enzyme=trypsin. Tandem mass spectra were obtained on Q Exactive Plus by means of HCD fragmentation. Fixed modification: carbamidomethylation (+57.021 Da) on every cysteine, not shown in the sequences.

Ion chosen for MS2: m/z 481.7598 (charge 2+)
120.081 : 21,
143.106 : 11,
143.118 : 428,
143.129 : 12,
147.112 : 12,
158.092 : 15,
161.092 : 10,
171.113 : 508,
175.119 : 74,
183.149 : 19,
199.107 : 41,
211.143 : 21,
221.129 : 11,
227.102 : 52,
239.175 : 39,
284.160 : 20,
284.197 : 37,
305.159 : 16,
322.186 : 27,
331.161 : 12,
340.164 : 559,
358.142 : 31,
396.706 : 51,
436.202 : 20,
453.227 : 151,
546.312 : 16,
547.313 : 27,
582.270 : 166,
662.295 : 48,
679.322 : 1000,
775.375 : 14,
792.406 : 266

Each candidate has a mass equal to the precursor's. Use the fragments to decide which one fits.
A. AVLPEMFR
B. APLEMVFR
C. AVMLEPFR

The answer is A.

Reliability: very high, 99%
Ions assigned:
| m/z | ion |
|---|---|
| 175.119 | y(1) |
| 322.186 | y(2) |
| 453.227 | y(3) |
| 582.270 | y(4) |
| 679.322 | y(5) |
| 340.164 | y(5)^2 |
| 792.406 | y(6) |
| 396.706 | y(6)^2 |
| 171.113 | b(2) |
| 284.197 | b(3) |
| 158.092 | y(1)-NH3 |
| 305.159 | y(2)-NH3 |
| 436.202 | y(3)-NH3 |
| 662.295 | y(5)-NH3 |
| 331.161 | y(5)-H2O^2 |
| 775.375 | y(6)-NH3 |
| 143.118 | a(2) |
| 183.149 | internal LP-CO |
| 199.107 | internal PE-CO |
| 211.143 | internal LP |
| 227.102 | internal PE |
| 358.142 | internal PEM |
| 120.081 | imm(F) |